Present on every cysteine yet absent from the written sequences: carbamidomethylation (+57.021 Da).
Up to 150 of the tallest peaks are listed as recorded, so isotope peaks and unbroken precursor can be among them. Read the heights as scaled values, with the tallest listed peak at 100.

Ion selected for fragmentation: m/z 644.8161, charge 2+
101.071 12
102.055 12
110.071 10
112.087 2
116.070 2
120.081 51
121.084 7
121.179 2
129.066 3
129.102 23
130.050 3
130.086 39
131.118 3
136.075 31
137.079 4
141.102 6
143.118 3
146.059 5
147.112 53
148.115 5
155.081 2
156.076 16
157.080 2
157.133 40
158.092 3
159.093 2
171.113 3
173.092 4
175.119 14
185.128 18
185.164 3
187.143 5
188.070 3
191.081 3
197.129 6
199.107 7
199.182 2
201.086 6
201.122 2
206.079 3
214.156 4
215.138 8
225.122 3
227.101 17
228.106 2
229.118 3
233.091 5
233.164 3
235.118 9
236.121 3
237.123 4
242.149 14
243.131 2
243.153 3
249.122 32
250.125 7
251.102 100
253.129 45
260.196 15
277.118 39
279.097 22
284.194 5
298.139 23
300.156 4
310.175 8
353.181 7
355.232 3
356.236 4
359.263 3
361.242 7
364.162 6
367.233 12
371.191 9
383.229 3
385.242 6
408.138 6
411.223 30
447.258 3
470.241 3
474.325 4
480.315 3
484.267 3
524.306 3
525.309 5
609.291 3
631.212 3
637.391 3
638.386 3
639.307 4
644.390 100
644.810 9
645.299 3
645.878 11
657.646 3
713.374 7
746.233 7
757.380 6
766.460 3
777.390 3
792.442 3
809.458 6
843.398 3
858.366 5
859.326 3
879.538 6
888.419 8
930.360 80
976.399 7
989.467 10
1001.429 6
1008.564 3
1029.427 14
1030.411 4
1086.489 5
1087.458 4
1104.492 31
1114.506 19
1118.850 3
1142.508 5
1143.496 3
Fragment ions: 147.112 -> y(1) +K; 260.196 -> y(2) +I; 359.263 -> y(3) +V; 757.380 -> y(6) +NFD[Cation:Na]; 888.419 -> y(7) +M; 989.467 -> y(8) +T; 1104.492 -> y(9) +D; 609.291 -> y(10)++ +L; 185.128 -> b(2) +AL; 300.156 -> b(3) +D; 930.360 -> b(8); 1029.427 -> b(9) +V; 1142.508 -> b(10) +I; 129.102 -> y(1)-H2O; 130.086 -> y(1)-NH3; 1086.489 -> y(9)-H2O; 1087.458 -> y(9)-NH3; 157.133 -> a(2); 1001.429 -> a(9); 644.810 -> prec++; 120.081 -> immonium F; 121.084 -> immonium F isotope; 148.115 -> y(1) isotope
ID: ALDTMNFDVIK, carrying a sodium ion in place of a proton (+21.982 Da) at an undetermined site
Chance of being right: 90%
Precursor neutral mass: 1287.618 Da

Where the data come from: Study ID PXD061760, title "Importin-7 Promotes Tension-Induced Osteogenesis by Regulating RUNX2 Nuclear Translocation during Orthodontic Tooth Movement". Sample species: Rattus norvegicus. Conditions of this sample: material: bone marrow mesenchymal stem cells (lysate); pull-down: anti-IPO7 antibody; extract: immunoprecipitate. The peptides result from digestion with trypsin. The peptides were measured on Q Exactive. The software merged each recognised isotope cluster into one peak at charge 1.